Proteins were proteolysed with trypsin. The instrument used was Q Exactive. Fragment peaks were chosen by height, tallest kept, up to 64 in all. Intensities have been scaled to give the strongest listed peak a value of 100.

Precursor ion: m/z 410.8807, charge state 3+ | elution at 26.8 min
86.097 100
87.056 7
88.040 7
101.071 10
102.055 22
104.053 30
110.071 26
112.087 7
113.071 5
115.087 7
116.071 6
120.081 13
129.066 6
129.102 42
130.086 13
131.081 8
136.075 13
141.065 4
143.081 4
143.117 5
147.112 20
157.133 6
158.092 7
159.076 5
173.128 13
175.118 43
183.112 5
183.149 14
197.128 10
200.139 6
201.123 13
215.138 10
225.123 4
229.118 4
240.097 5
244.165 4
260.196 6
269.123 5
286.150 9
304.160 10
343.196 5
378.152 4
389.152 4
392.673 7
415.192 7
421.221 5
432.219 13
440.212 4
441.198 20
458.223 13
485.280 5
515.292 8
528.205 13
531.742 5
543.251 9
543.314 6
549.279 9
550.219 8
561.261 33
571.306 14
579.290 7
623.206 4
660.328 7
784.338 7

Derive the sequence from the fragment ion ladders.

The precursor has m/z 410.8807 and charge 3+, which gives a neutral mass of 1229.620 Da.

Starting from water plus a proton (19.018), the y series reads from the C-terminus:
y1 175.118: +156.100 = R
y2 304.160: +129.042 = E
y3 432.219: +128.059 = Q
y4 561.261: +129.042 = E
y5 660.328: +99.067 = V
Going from the last y ion to the whole peptide (MH+): 570.30 = a gap that this step does not resolve

b series read N-terminus first; origin at a proton (1.007):
b? 343.196: +342.189 = a gap that may be R + W (this step gives no order)
b? 458.223: +115.027 = D
b? 571.306: +113.083 = L/I

Combined: {342.189}DLVEQER. These steps give only the mass of each gap. Any L could be I.

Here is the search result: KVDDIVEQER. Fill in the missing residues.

KVD weighs 342.190, for the gap of 342.189.
Calculated mass 1229.625 Da; observed 1229.620 Da.

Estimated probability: 99%
What each peak is: {"y1": 175.118, "y2": 304.160, "y3": 432.219, "y4": 561.261, "y5": 660.328, "b3": 343.196, "b4": 458.223, "b5": 571.306, "y1-NH3": 158.092, "y2-H2O": 286.150, "y3-NH3": 415.192, "y4-H2O": 543.251, "b4-H2O": 440.212, "b4-NH3": 441.198, "a5": 543.314, "imm(L/I)": 86.097, "imm(D)": 88.040, "imm(Q)": 101.071, "imm(E)": 102.055, "imm(R-NH3)": 112.087}